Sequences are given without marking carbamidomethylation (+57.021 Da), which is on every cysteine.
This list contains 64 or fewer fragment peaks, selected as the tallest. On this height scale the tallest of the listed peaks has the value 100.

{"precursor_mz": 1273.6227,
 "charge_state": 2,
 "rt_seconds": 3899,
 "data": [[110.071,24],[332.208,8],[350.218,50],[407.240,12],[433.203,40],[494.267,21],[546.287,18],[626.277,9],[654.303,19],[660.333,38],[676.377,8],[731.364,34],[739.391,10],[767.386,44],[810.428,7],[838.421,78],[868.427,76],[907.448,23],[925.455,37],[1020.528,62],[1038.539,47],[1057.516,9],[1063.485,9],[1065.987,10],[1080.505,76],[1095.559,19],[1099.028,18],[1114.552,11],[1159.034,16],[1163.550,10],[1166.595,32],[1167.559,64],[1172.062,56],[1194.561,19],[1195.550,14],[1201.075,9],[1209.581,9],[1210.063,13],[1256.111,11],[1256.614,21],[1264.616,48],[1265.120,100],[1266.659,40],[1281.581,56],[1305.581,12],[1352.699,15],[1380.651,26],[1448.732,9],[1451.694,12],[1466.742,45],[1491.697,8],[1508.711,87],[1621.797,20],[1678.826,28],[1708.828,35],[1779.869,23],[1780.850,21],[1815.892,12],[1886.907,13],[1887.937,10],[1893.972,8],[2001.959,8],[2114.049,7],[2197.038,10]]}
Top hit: LVHGSCLASIGAVSNPDHANINDGK (confident, 99%)
Molecular formula: C106H172N34O37S | Calculated monoisotopic mass: 2545.2343 Da | Precursor mass error: -1.4 ppm | Matched intensity: 88% | Cleavages seen: 21 of 24
Annotation:
1265.120,parent-NH3++
1508.711,y15
838.421,b8
868.427,y8
1080.505,y10
1167.559,y23++
1020.528,b10-H2O
1281.581,y12
1172.062,b23++
350.218,b3
1264.616,parent-H2O++
1038.539,b10
1466.742,b15
767.386,b7
433.203,y4
660.333,y6
925.455,b9
1708.828,y17
731.364,y7
1166.595,b12
1678.826,b17
1380.651,y13
110.071,immonium H
1779.869,y18
907.448,b9-H2O
494.267,b5
1621.797,y16
654.303,b6
1194.561,y11
1095.559,b11
546.287,y5
1099.028,y22++
1159.034,y23-NH3++
1352.699,b14
1886.907,b19
1451.694,y14
407.240,b4
1815.892,b18
1114.552,b22++
2197.038,y22
739.391,a7
1163.550,b23-NH3++
1448.732,b15-H2O
1063.485,y10-NH3
1057.516,b21++
1491.697,y15-NH3
332.208,b3-H2O
2114.049,b21
810.428,a8

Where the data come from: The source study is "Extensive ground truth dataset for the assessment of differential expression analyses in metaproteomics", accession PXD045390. The protease here was trypsin. Data were collected with HCD fragmentation on Orbitrap Exploris 480.